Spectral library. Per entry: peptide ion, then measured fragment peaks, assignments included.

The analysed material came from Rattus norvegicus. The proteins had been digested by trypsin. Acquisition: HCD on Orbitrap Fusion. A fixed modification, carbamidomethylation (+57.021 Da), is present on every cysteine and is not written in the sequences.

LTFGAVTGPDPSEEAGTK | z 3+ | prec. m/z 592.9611
116.0699	2	y2-17^2+
120.0807	20	imm F
127.0869	6	internal-GP-28
129.1023	4	y1-18
130.0860	2	y1-17
136.0761	3	?
142.1228	5	?
143.1177	3	?
147.1130	4	y1
152.1069	4	?
155.0822	5	internal-GP
157.0971	2	internal-PS-28
159.0768	3	internal-TG
169.1341	4	?
173.1290	2	internal-VT-28
176.1072	2	?
185.0921	12	internal-PS
187.1435	16	a2
197.1284	4	b2-18
200.1394	2	?
201.1229	2	internal-VT
205.0972	5	internal-FG
213.0868	35	internal-PD
215.1386	13	b2
217.1388	2	?
221.1289	8	internal-TF-28
228.1339	4	internal-GAV
228.4405	2	?
249.1235	4	internal-TF
270.1083	23	internal-GPD
276.1339	12	internal-FGA
305.1808	5	y3
306.1454	4	internal-TFG
311.1721	2	?
329.1832	2	internal-GAVT
334.1882	3	?
336.6888	6	?
344.1973	3	b3-18
347.2072	6	?
359.1706	5	?
365.1996	2	?
371.1555	12	internal-TGPD
375.2030	3	internal-FGAV
376.2185	10	y4
377.1772	9	?
386.2001	2	?
400.6945	2	y8-18^2+
409.6975	50	y8^2+
425.1862	2	?
445.2502	2	?
448.2527	3	?
458.2415	6	?
462.2690	4	a5
470.2269	4	?
470.7833	11	?
472.2545	6	b5-18
476.2508	7	?
490.2661	9	b5
505.2581	8	y5
515.2667	3	?
515.7369	13	y10^2+
533.2726	2	?
535.2440	3	y11-18^2+
544.2463	5	y11^2+
544.7512	5	y11^2+ 13C
559.2905	3	?
561.3339	3	?
565.2685	2	?
571.3231	5	b6-18
573.2979	2	?
589.3289	4	b6
594.7694	2	y12^2+
616.2977	4	y6-18
630.3198	2	?
634.3061	10	y6
670.8419	2	?
672.3790	2	b7-18
703.3247	4	y7-18
721.3351	27	y7
729.3945	4	b8-18
731.3179	3	?
747.4061	3	b8
777.3713	4	?
800.3848	9	y8-18
801.3770	3	y8-17
818.3876	100	y8
891.4450	2	?
933.4112	15	y9
940.5557	2	?
959.4891	3	b10
989.5073	2	?
1030.4708	11	y10
1087.4943	13	y11
1188.5262	10	y12
ID confidence: near certain, 99%

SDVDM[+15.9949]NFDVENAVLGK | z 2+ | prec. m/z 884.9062
110.0714	8	?
120.0805	34	imm F
127.0867	11	?
129.1028	22	y1-18
130.0872	6	y1-17
133.0432	6	?
136.0761	28	?
138.0548	9	?
143.1180	6	?
147.1129	16	y1
155.0819	17	?
171.0768	14	?
173.0931	7	?
175.0715	12	a2
175.1191	10	?
186.1234	12	y2-18
197.1281	10	?
203.0666	24	b2
204.0866	8	?
204.1340	98	y2
226.1201	9	?
263.0686	21	internal-DM[+15.9949]
268.1302	6	?
284.1240	7	b3-18
302.1382	7	b3
317.2180	100	y3
317.2630	7	?
325.1505	6	?
362.1366	6	internal-VDM[+15.9949]
377.1143	14	internal-DM[+15.9949]N
399.7002	7	?
414.1995	6	internal-VENA
416.2875	32	y4
417.1625	27	b4
446.2610	6	?
460.2189	7	?
465.1244	6	?
476.7388	10	?
487.3250	13	y5
497.2796	6	?
513.2758	6	?
524.1838	8	internal-DM[+15.9949]NF
529.2263	7	?
535.2527	9	?
546.1871	9	b5-18
549.2797	7	?
554.3046	12	?
564.1989	13	b5
570.3022	11	?
601.3674	25	y6
614.2421	6	b6-64
633.2211	7	?
643.2072	6	?
661.2140	13	b6-17
677.2795	6	?
678.2462	10	b6
702.3454	8	?
702.8369	6	?
727.3687	6	?
730.4110	53	y7
738.2771	10	?
744.2705	6	?
745.3000	7	?
750.3776	7	?
761.3284	11	?
775.3618	6	y14-17^2+
790.3344	7	?
802.3757	14	?
808.2905	9	b7-17
825.3099	15	b7
829.4741	32	y8
834.4084	7	?
844.3959	6	?
852.9392	7	?
853.4222	8	?
855.4032	7	?
856.4366	6	?
877.4451	9	?
940.3362	9	b8
944.5031	99	y9
952.4822	20	?
968.4609	15	?
997.5060	8	?
1005.5034	17	?
1016.4919	10	?
1036.9948	7	?
1074.5292	10	?
1091.5758	63	y10
1172.5553	7	?
1188.5753	7	?
1189.5880	7	?
1205.6167	63	y11
1288.6602	8	y12-64
1322.5955	8	?
1352.6682	14	?
1353.5774	17	?
1380.5950	9	?
1403.6731	9	?
1467.6768	26	y13
1468.7067	16	?
ID confidence: near certain, 99%

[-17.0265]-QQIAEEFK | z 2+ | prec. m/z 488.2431
110.0717	7	?
120.0809	7	imm F
129.0659	24	?
129.1024	14	y1-18
130.0862	5	y1-17
147.1129	20	y1
149.3081	3	?
152.4075	4	?
169.1340	10	?
171.0780	4	?
175.1194	4	?
185.1649	14	?
195.0769	6	?
197.1288	10	?
201.0872	12	internal-AE
203.9529	4	?
212.1028	20	a2
213.1594	4	?
223.0705	5	b2-17
228.4272	4	?
232.0756	5	?
240.0977	54	b2
259.0942	5	internal-EE
276.1724	4	y2-18
288.2036	5	?
294.1438	4	?
294.1814	34	y2
308.1601	9	?
314.1695	4	internal-IAE
325.1893	17	a3
330.1296	11	internal-AEE
336.1568	6	b3-17
341.1823	7	?
353.1834	26	b3
381.2214	6	?
381.7213	13	?
385.2079	4	?
389.6846	7	?
405.2131	18	y3-18
423.2245	21	y3
424.2222	6	b4
460.2553	19	?
477.1964	4	internal-AEEF
534.2556	13	y4-18
552.2657	28	y4
565.3076	12	?
566.3185	15	?
605.2897	5	y5-18
623.3036	100	y5
641.3123	3	?
664.3790	5	?
665.3813	6	?
736.3854	32	y6
744.4603	6	?
761.4326	9	?
762.4319	17	?
ID confidence: near certain, 99%

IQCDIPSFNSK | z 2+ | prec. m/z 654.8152
110.0714	6	?
118.6105	3	?
120.0812	5	imm F
128.0705	8	?
129.1024	3	y1-18
130.0863	3	y1-17
131.1177	26	?
133.0429	3	imm C(cam)
145.0973	5	?
146.0927	3	?
147.1131	7	y1
159.0921	3	?
163.1072	5	?
166.0607	5	?
214.1549	4	a2
217.1336	27	?
223.1546	5	?
225.1233	15	b2-17
228.4343	3	?
234.1234	5	?
234.1464	5	y2
242.1497	40	b2
245.1273	11	?
251.1499	19	?
256.1289	4	?
274.1400	6	?
276.0648	7	internal-CD
289.0959	4	internal-QC
292.1506	6	?
296.0880	3	?
314.1501	5	internal-PSF-18
331.1608	2	y3-17
332.1601	6	internal-PSF
338.1837	3	?
348.1878	9	y3
361.1539	4	?
373.2762	3	?
384.1880	5	?
387.0944	11	?
389.1493	9	internal-CDI
402.1837	6	b3
403.1951	4	?
404.1217	4	internal-QCD
407.1759	3	?
422.1602	3	?
446.2060	5	internal-PSFN
468.7307	3	?
469.2328	6	?
472.1863	5	?
489.2146	2	a4
495.2541	6	y4
499.1996	3	b4-18
500.1823	5	b4-17
515.2203	2	?
517.2037	10	b4
525.2682	6	?
531.2565	5	?
533.2373	4	internal-PSFNS
538.2628	7	?
556.2740	3	?
565.2713	2	y5-17
577.2780	8	?
580.2649	2	?
582.2932	6	y5
589.2659	20	y10-18^2+
598.3276	8	?
598.8187	5	?
630.2964	2	b5
637.3182	8	?
638.3080	2	?
644.3134	3	?
648.3169	7	?
661.3306	6	y6-18
662.3114	10	y6-17
679.1903	4	?
679.3397	100	y6
687.3091	3	?
733.3358	3	?
750.3631	3	?
779.3618	7	?
790.3600	2	?
792.4224	16	y7
799.3911	5	?
800.3845	3	?
889.4196	2	?
890.4045	5	?
907.4476	20	y8
971.5457	4	?
978.4574	7	?
1018.4625	6	?
1049.4957	5	?
1050.4761	7	y9-17
1058.5803	15	?
1060.5708	3	?
1065.4775	20	?
1066.4995	10	?
1067.4797	59	y9
1178.5120	7	y10-17
1179.5239	7	y10-17 13C
1212.5563	9	?
ID confidence: near certain, 99%

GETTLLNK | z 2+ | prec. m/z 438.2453
110.0714	12	?
114.4985	6	?
120.0809	15	?
122.6856	7	?
124.0396	16	?
127.0866	10	?
129.1021	83	y1-18
130.0502	6	?
130.0864	18	y1-17
131.1193	7	?
136.0759	18	?
141.0658	61	?
141.1030	9	?
143.1177	6	?
145.0976	13	?
147.1128	32	y1
149.0234	18	?
159.0765	100	a2
171.0771	23	?
175.1205	10	?
185.0917	18	internal-TT-18
187.0712	69	b2
187.1430	7	internal-TL-28
201.1201	6	?
203.1032	8	internal-TT
215.1407	9	internal-TL
216.1341	8	?
226.1190	19	?
230.5552	6	?
243.1444	10	y2-18
244.1290	9	y2-17
261.1556	54	y2
262.1406	9	?
268.1312	9	?
288.2034	8	?
298.1766	15	internal-TTL-18
314.1971	8	?
314.6884	6	?
316.1864	11	internal-TTL
320.1691	7	?
357.2164	8	y3-17
359.2386	8	?
366.6856	17	?
371.1539	8	b4-18
371.8703	8	?
373.2055	8	?
374.2406	42	y3
391.7220	7	?
410.2412	36	?
420.2296	11	?
424.2036	11	?
429.2454	11	?
484.2467	9	?
487.3243	52	y4
516.8060	13	?
517.2987	14	?
557.2957	14	?
588.3761	37	y5
600.8214	8	?
659.3452	12	?
689.4170	82	y6
707.2961	7	?
732.3464	10	?
745.4035	13	?
762.3018	31	?
764.3174	19	?
ID confidence: near certain, 99%